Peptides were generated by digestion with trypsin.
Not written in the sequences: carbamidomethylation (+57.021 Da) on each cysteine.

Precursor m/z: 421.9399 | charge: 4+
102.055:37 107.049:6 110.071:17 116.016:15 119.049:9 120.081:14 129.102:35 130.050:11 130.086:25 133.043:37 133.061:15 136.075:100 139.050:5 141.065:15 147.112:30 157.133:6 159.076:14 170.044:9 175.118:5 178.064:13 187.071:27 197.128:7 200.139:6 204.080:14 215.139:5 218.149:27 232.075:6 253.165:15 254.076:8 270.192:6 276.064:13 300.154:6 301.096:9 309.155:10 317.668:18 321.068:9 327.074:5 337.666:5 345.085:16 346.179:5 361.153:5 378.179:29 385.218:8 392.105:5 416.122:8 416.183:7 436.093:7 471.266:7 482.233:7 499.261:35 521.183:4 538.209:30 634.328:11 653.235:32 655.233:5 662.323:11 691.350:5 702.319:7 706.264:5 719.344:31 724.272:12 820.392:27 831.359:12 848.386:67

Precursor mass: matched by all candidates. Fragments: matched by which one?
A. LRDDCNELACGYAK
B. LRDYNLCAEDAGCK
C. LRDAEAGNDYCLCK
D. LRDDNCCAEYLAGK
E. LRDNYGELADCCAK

E, sequence LRDNYGELADCCAK.

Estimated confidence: 99%
What each peak is: 147.112 = y1+ | 218.149 = y2+ | 378.179 = y3+ | 538.209 = y4+ | 653.235 = y5+ | 724.272 = y6+ | 270.192 = b2+ | 385.218 = b3+ | 499.261 = b4+ | 662.323 = b5+ | 719.344 = b6+ | 848.386 = b7+ | 129.102 = y1-H2O+ | 130.086 = y1-NH3+ | 200.139 = y2-H2O+ | 361.153 = y3-NH3+ | 521.183 = y4-NH3+ | 706.264 = y6-H2O+ | 253.165 = b2-NH3+ | 482.233 = b4-NH3+ | 702.319 = b6-NH3+ | 831.359 = b7-NH3+ | 416.183 = b7-NH3++ | 471.266 = a4+ | 634.328 = a5+ | 691.350 = a6+ | 820.392 = a7+ | 159.076 = GE-CO internal | 187.071 = GE internal | 204.080 = CA-CO internal | 232.075 = CA internal | 276.064 = DC internal | 300.154 = GEL internal | 321.068 = CC internal | 392.105 = CCA internal | 436.093 = DCC internal | 102.055 = immonium E | 133.043 = immonium C(cam) | 136.075 = immonium Y